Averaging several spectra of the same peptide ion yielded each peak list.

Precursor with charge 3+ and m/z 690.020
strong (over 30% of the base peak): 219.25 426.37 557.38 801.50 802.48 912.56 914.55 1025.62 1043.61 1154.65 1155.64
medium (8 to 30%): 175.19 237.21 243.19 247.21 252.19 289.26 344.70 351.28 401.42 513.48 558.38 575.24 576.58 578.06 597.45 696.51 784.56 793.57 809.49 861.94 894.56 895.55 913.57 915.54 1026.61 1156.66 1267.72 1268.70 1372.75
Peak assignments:
- 175.19: y1
- 289.26: y2
- 426.37: y3
- 557.38: y4
- 344.70: y5^2
- 801.50: y6
- 401.42: y6^2
- 914.55: y7
- 1043.61: y8
- 1372.75: y11
- 793.57: y13^2
- 861.94: y14^2
- 575.24: y14^3
- 247.21: b2
- 597.45: b5
- 696.51: b6
- 912.56: b8
- 1025.62: b9
- 1154.65: b10
- 578.06: b10^2
- 1267.72: b11
- 894.56: b8-H2O
- 219.25: a2
- 513.48: b9^2 or y8-H2O^2
- 784.56: y13-H2O^2 or y6-NH3
- 558.38: y4+i
- 802.48: y6+i
- 913.57: b8+i
- 915.54: y7+i
- 1026.61: b9+i
- 1155.64: b10+i
- 1268.70: b11+i
Sequences that fit: {"FVVHNVSELELLMMHNR": "99%"}
PTMs: none; Formula: C91H146N26O25S2; Order taken from the database: F1-V2, S7-E8

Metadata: Sample species: Zea mays. These are HCD spectra. Fragment masses are of low resolution, good to about 0.5 m/z.